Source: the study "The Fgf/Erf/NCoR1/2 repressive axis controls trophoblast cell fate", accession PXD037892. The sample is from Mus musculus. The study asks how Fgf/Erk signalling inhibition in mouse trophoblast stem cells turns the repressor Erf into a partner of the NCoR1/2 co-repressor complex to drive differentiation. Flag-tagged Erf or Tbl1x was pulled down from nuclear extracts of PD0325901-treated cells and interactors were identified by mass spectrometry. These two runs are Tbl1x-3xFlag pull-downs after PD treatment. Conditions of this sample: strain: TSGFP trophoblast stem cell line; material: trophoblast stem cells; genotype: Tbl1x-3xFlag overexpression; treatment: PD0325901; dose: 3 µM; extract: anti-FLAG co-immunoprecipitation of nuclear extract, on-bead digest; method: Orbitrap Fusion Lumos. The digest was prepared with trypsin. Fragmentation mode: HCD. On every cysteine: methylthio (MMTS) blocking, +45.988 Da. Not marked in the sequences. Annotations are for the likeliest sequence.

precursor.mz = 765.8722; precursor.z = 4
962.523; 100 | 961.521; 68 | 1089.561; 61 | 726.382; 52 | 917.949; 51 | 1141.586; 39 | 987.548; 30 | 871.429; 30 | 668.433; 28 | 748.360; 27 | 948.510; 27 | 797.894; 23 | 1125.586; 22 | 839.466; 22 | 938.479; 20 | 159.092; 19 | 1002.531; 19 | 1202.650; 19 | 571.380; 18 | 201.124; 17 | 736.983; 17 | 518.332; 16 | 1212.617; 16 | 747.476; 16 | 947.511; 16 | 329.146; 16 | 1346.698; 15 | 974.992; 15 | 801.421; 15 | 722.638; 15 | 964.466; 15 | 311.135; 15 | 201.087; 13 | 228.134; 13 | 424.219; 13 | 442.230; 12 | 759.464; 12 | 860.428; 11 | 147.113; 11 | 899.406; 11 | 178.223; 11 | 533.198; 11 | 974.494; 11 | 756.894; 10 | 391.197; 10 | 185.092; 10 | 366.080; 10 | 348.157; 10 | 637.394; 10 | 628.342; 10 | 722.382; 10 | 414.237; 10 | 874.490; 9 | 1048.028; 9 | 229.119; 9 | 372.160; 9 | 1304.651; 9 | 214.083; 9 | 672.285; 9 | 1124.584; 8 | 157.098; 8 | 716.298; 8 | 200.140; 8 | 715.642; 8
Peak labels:
y15++	871.43
y13++	748.36
y14++	797.89
y8+	938.48
imm. W	159.09
y7+	801.42
y16++	964.47
b8+	899.41
b6+	672.29
Peptide: SKDDPEVQFSWFVDDVEVHTAQTQPR
Assignment confidence: good, 90%
Also possible: n/a
Molecular formula: C135H198N36O46
Precursor error: +11.0 ppm
Explained intensity: 14%
Cleavages seen: 8 of 25
Residues whose order the peaks leave open: S1-E6, V7-Q8, F9-S10, D14-V18, T20-R26